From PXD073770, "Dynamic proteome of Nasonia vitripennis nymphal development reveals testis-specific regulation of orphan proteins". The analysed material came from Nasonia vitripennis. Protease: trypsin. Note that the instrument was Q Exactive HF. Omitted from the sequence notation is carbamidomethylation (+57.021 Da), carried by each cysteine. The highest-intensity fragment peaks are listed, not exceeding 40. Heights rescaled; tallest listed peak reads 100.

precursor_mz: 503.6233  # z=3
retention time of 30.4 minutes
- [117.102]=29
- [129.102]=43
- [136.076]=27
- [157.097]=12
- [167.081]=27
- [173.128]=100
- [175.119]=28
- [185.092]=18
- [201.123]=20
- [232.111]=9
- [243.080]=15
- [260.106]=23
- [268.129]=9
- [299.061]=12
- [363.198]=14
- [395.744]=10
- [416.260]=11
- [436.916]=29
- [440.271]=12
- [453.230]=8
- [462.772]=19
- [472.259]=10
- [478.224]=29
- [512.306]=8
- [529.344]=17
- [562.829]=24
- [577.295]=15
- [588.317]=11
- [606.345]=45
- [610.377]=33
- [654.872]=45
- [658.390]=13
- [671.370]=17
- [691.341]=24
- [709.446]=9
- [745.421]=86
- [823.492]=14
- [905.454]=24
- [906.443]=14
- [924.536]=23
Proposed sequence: SLPSTVTNVGLHKR (prob. 99%)
Theoretical neutral mass: 1507.8471 Da
Precursor error: +0.7 ppm
Organism: Nasonia vitripennis
Ions assigned: a2 173.13 | y11^2+ 606.35 | y12^2+ 654.87 | int(VG-28) 129.10 | y5 610.38 | y12^3+ 436.92 | y1 175.12 | int(PS-18) 167.08 | y10^2+ 562.83 | y8 924.54 | b2 201.12 | y8^2+ 462.77 | int(PS) 185.09 | y7 823.49 | y3 440.27 | int(VG) 157.10 | y6 709.45 | y9^2+ 512.31
Another precursor seems to contribute: VCSELIQR, charge 2, m/z 502.76; its peaks: b2 260.11 | y3 416.26 | y4 529.34 | y5 658.39 | y6 745.42 | y7 905.45